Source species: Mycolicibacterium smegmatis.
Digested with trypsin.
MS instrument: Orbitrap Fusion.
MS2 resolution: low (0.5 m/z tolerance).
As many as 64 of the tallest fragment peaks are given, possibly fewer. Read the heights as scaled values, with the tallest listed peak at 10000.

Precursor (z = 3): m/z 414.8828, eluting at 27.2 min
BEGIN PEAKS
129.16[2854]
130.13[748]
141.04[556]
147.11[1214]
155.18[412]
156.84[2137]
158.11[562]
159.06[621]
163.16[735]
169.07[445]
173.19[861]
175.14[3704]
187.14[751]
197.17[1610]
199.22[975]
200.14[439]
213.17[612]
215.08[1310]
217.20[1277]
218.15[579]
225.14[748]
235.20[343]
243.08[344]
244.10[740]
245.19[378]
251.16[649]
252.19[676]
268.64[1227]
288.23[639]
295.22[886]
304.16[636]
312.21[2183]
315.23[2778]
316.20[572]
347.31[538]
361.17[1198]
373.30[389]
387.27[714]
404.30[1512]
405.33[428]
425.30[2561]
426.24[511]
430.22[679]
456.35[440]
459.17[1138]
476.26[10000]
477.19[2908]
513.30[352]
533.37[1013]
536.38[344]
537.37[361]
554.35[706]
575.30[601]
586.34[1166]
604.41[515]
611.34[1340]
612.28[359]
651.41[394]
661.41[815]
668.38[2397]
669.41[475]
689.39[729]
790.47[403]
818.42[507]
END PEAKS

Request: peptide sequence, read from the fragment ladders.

The precursor sits at m/z 414.8828 with charge 3+, so the neutral mass is 1241.627 Da.

y ladder from the C-terminus, baseline water + proton = 19.018:
y1 175.14: +156.12 = R
y2 312.21: +137.07 = H
y3 425.30: +113.09 = L/I
y4 554.35: +129.05 = E
y5 611.34: +56.99 = G
y6 668.38: +57.04 = G
MH+ - last y ion: 574.25 = an unassigned stretch

Start at 1.007 (a proton) and follow the b series from the N-terminus:
b2 304.16: +303.15 = a gap that may be F + R, or M(+15.99) + R (this step gives no order)
b3 361.17: +57.01 = G
b4 476.26: +115.09 = D
b5 575.30: +99.04 = V
b? 689.39: +114.09 = possibly N, or G + G
b? 818.42: +129.03 = E
Spacing between the final b ion and MH+ minus water: 406.20 = an unassigned stretch

From these steps alone: <gap 303.15>GDVGGELHR. I and L are not distinguished.

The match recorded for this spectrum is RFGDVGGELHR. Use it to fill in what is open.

303.15 Da is RF, whose residues add up to 303.170.
The peptide's calculated mass is 1241.627 Da.

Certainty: 99%
Matched peaks:
129.16: a1
156.84: y2^2
158.11: y1-NH3
175.14: y1
288.23: b5^2
295.22: y2-NH3 or y8^3
304.16: b2
312.21: y2
361.17: b3
425.30: y3
426.24: y3 isotope
459.17: b4-NH3
476.26: b4
477.19: b4 isotope
554.35: y4
575.30: b5
611.34: y5
612.28: y5 isotope
668.38: y6
669.41: y6 isotope
689.39: b7
818.42: b8